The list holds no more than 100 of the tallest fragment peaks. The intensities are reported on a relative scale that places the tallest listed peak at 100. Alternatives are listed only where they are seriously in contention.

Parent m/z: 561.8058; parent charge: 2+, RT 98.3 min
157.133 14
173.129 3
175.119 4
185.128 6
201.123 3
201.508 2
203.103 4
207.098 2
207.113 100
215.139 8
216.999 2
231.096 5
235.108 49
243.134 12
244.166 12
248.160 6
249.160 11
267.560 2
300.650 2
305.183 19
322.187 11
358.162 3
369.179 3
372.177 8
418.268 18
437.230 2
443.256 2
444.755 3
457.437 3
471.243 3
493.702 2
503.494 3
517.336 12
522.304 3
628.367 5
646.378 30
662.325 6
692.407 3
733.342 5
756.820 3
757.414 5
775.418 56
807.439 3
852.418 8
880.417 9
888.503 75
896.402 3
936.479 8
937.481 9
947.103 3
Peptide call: AYLEEVLGTK [0.99]
Mods: none
Molecular formula: C51H83N11O17
Calculated monoisotopic mass: 1121.5968 Da
Precursor error: +0.2 ppm
Intensity explained: 72%
Protein match: Uncharacterized protein aq_591 (aq_591, O66853)
Organism: Aquifex aeolicus
Neutral mass: 1121.597 Da
Order not shown by the fragments: A1-Y2, T9-K10
Explained peaks: 207.113 a2, 215.139 int(LE-CO), 235.108 b2, 243.134 int(LE), 248.160 y2, 305.183 y3, 358.162 int(EEV), 372.177 int(LEE), 418.268 y4, 444.755 y8^2, 471.243 int(LEEV), 517.336 y5, 628.367 y6-H2O, 646.378 y6, 757.414 y7-H2O, 775.418 y7, 888.503 y8

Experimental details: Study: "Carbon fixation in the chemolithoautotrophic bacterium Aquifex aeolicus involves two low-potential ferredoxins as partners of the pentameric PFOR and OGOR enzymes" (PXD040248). Sample species: Aquifex aeolicus. The sample: strain: VF5; material: cells; medium: SME mineral medium with H2/CO2 and thiosulfate; time: late exponential phase; extract: soluble fraction. For digestion, trypsin was used. How were the spectra acquired? On Q Exactive, using HCD.